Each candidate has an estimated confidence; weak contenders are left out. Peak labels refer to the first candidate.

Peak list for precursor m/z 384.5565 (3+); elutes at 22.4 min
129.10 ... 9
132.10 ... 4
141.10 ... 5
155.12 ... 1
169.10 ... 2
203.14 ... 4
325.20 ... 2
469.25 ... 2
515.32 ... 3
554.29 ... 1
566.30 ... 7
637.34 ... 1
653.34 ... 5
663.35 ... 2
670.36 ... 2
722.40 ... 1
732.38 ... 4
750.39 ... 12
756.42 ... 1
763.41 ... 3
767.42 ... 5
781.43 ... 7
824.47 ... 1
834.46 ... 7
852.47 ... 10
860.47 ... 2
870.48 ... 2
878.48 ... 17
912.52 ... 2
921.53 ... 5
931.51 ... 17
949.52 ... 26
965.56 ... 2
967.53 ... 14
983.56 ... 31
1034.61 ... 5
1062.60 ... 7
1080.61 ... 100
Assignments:
  132.10 y1 +L
  203.14 y2 +A
  515.32 y5 +PSK
  756.42 y8 +PSG
  912.52 y9 +R
  983.56 y10 +A
  1080.61 y11 +P
  169.10 b2 +AP
  637.34 b7
  949.52 b10 +PSK
  965.56 y10-H2O
  1062.60 y11-H2O
  931.51 b10-H2O
  141.10 a2
  921.53 a10
  325.20 int. PAR
  554.29 int. PSGPSK
  566.30 int. PARPSG
Proposed peptide: APARPSGPSKAL [very strong]
PTMs: none
Molecular formula: C50H86N16O15
Precursor mass error: +1.6 ppm
Bonds covered: 7 of 11
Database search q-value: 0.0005
Taxon: Homo sapiens
Observed mass: 1150.648 Da
Order taken from the database: P5-G7, P8-K10

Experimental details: The material is from Homo sapiens. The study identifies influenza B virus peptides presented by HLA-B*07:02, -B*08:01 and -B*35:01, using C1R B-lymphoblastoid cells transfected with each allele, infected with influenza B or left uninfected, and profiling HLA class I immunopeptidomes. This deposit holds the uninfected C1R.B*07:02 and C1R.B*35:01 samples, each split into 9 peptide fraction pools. The sample: strain: C1R.B*07:02; material: B-lymphoblastoid cells; genotype: transfected with HLA-B*07:02; treatment: uninfected; extract: HLA class I peptides immunopurified with W6/32 antibody; fraction: pool 7. Note that the peptides were measured with no protease digestion. The mass spectrometer used for acquisition was Q Exactive.